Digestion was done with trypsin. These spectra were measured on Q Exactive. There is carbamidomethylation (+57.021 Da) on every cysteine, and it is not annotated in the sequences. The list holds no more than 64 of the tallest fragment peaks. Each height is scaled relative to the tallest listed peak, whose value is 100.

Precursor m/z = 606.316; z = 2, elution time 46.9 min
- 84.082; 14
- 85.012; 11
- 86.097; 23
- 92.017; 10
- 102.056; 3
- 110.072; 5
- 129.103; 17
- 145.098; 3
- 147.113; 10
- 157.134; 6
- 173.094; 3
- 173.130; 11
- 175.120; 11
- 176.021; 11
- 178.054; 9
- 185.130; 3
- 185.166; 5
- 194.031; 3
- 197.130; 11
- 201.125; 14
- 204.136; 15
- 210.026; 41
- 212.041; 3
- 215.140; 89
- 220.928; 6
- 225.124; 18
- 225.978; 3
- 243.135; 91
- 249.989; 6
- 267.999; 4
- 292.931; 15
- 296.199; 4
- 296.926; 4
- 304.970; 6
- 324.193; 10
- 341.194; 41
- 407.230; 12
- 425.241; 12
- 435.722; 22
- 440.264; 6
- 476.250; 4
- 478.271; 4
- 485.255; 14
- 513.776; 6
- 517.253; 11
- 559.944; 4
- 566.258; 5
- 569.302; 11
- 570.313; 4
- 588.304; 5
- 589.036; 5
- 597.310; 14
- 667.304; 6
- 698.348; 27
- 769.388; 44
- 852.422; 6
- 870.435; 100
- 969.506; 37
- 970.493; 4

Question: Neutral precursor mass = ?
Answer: In daltons, 1210.617, from (m/z − 1.00728) × 2.

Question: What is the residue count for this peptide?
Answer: Residues: 11.

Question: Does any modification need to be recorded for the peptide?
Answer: No modification to report.

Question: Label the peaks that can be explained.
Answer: [(147.113, "y1+ +K"), (204.136, "y2+ +G"), (341.194, "y3+ +H"), (440.264, "y4+ +V"), (569.302, "y5+ +E"), (698.348, "y6+ +E"), (769.388, "y7+ +A"), (870.435, "y8+ +T"), (435.722, "y8++"), (969.506, "y9+ +V"), (485.255, "y9++"), (243.135, "b2+ +EL"), (129.103, "y1-H2O+"), (852.422, "y8-H2O+"), (476.250, "y9-H2O++"), (225.124, "b2-H2O+"), (324.193, "b3-H2O+"), (425.241, "b4-H2O+"), (102.056, "a1+"), (215.140, "a2+"), (597.310, "p-H2O++"), (145.098, "internal-TA-CO"), (173.094, "internal-TA"), (173.130, "internal-VT-CO"), (201.125, "internal-VT"), (84.082, "imm(K-NH3)"), (86.097, "imm(L/I)"), (110.072, "imm(H)")]

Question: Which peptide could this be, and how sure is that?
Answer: ELVTAEEVHGK
ID confidence: 99%
Other contenders: none found

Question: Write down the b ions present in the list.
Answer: b2.

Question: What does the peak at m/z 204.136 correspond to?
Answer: The peak at m/z 204.136 is y2+: the last 2 residues (GK), charge 1+.